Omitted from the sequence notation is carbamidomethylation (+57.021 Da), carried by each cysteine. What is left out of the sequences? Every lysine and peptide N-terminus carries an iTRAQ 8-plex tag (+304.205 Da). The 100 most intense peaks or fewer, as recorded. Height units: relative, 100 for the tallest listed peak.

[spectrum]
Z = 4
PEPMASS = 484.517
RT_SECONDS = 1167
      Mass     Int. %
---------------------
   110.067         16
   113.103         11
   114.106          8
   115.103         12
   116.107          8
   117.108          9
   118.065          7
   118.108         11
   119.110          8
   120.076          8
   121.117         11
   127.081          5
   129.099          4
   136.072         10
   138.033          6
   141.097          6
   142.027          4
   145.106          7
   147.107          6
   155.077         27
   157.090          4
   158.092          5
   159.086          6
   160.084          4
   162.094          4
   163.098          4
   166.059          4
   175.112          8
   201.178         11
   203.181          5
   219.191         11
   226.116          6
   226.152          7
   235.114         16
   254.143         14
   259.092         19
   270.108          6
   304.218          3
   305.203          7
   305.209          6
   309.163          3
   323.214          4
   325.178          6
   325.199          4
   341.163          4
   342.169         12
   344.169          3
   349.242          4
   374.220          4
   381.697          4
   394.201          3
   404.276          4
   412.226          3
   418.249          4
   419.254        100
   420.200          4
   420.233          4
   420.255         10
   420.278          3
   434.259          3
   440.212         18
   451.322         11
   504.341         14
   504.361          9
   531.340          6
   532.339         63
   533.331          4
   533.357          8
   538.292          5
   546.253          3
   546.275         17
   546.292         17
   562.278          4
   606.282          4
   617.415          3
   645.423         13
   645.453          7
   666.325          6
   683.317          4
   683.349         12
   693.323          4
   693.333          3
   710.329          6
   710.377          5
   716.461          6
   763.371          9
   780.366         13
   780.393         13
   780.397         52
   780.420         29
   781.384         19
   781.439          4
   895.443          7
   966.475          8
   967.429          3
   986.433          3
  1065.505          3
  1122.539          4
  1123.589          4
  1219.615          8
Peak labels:
546.275  y(4)
683.349  y(5)
342.169  y(5) 2+
780.393  y(6)
1065.505  y(9)
1122.539  y(10)
1219.615  y(11)
419.254  b(1)
532.339  b(2)
645.423  b(3)
716.461  b(4)
158.092  y(1)-NH3
344.169  y(2)-NH3
763.371  y(6)-NH3
504.341  a(2)
226.116  internal APG
420.200  internal PHGQ
440.212  internal PGVAD
606.282  internal PHGQW
305.209  whole tag
113.103  reporter
114.106  reporter
115.103  reporter
116.107  reporter
117.108  reporter
118.108  reporter
119.110  reporter
121.117  reporter
420.255  b(1) iso1
Likeliest peptide: NILAPGVADPHGQWR
Confidence: 0.99
Mods: only the fixed ones
Formula: C80[13C]7H135N26[15N]O23
Calculated mass: 1934.0429 Da
Cleavages seen: 9 of 14
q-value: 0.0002
Measured neutral mass: 1934.039 Da
Order taken from the database: V7-D9, G12-R15

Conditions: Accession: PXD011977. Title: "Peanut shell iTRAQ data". In terms of species, the sample is from Arachis hypogaea. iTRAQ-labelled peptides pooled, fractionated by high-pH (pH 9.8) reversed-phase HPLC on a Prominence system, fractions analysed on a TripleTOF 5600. Recorded for this sample: run type: fraction series; material: shell; extract: high-pH reversed-phase peptide fraction; itraq channels: mixed treatment conditions. Protein cleavage by trypsin. Which instrument? TripleTOF 5600.